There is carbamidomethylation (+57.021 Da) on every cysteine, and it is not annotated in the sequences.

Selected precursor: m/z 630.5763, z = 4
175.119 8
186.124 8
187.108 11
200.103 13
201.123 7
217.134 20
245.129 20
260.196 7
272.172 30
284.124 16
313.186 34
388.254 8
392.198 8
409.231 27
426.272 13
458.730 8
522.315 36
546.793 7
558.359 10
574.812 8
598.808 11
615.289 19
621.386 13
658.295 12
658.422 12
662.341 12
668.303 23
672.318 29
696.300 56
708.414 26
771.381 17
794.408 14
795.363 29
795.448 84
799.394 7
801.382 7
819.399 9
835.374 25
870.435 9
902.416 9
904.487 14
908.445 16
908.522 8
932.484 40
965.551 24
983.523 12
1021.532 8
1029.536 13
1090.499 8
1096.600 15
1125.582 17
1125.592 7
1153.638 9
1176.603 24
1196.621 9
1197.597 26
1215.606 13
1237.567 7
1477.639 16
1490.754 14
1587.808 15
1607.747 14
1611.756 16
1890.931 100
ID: GKGFKGEDLPFFACGISSVIHPR
ID confidence: confident, 99%
Calculated monoisotopic mass: 2518.2791 Da
Share of listed intensity explained: 47%
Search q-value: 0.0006
From protein: coproporphyrinogen oxidase (NEMVEDRAFT_v1g229388, A7S4S5)
Location: 95-117
Observed mass: 2518.276 Da
Order not fixed by the main ion series: G1-K2, G3-D8
Ions assigned: 175.119 -> y1, 186.124 -> b2, 187.108 -> internal-SV, 201.123 -> internal-IS, 217.134 -> internal-PF-CO, 245.129 -> internal-PF, 272.172 -> y2, 392.198 -> internal-PFF, 409.231 -> y3, 522.315 -> y4, 598.808 -> y11++, 621.386 -> y5, 662.341 -> b12++, 708.414 -> y6, 794.408 -> y14++, 795.448 -> y7, 801.382 -> b8-H2O, 819.399 -> b8, 904.487 -> a9, 908.522 -> y8, 932.484 -> b9, 965.551 -> y9, 1029.536 -> b10, 1125.582 -> y10, 1176.603 -> b11, 1196.621 -> y11, 1490.754 -> y13, 1587.808 -> y14, 1611.756 -> b15

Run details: The sample is from Nematostella vectensis. Proteins were digested with trypsin. Spectra were acquired on Q Exactive. These are deconvoluted peaks, so an ion of higher charge, the precursor included, can appear at its 1+ m/z.